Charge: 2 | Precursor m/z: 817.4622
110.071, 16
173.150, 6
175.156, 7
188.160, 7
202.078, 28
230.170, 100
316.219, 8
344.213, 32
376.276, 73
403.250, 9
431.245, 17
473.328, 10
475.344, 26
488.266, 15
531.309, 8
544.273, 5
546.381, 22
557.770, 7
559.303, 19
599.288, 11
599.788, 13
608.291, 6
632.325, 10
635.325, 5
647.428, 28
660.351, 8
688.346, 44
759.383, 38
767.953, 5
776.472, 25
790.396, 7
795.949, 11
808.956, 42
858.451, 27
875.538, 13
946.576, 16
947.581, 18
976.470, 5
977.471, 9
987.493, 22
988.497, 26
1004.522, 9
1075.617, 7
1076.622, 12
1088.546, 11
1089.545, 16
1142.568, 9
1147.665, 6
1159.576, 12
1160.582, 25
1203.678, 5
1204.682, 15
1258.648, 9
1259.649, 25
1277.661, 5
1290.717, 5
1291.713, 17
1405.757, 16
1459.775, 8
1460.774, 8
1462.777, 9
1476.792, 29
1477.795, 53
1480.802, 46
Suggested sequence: (+229.16)-NSGAEAVETAVK(+229.16) (0.99)
PTMs: a TMT 6/10/11-plex tag on the N-terminus and a TMT 6/10/11-plex tag on K12
Chemical formula: C64[13C]8H122N16[15N]2O24
Monoisotopic mass: 1632.9088 Da
Error: +0.6 ppm
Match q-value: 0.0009
Neutral mass: 1632.910 Da
Specificity: one end was not made by the enzyme
Order taken from the database: none
Fragment ions: 230.170 whole tag; 316.219 a1; 344.213 b1; 376.276 y1; 403.250 a2; 431.245 b2; 475.344 y2; 488.266 b3; 531.309 a4; 546.381 y3; 559.303 b4; 647.428 y4; 660.351 a5; 688.346 b5; 759.383 b6; 776.472 y5; 808.956 prec-17^2+; 858.451 b7; 875.538 y6; 946.576 y7; 947.581 y7 isotope; 987.493 b8; 988.497 b8 isotope; 1075.617 y8; 1088.546 b9; 1159.576 b10; 1203.678 y10; 1258.648 b11; 1290.717 y11

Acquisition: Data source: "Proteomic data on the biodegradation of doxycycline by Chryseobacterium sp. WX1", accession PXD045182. The sample derives from Chryseobacterium sp. P567. The sample: strain: WX1; material: cells; time: 24 h; medium: doxycycline degradation medium. Digest: trypsin. The spectra come from Orbitrap Exploris 480, and fragmentation was by HCD.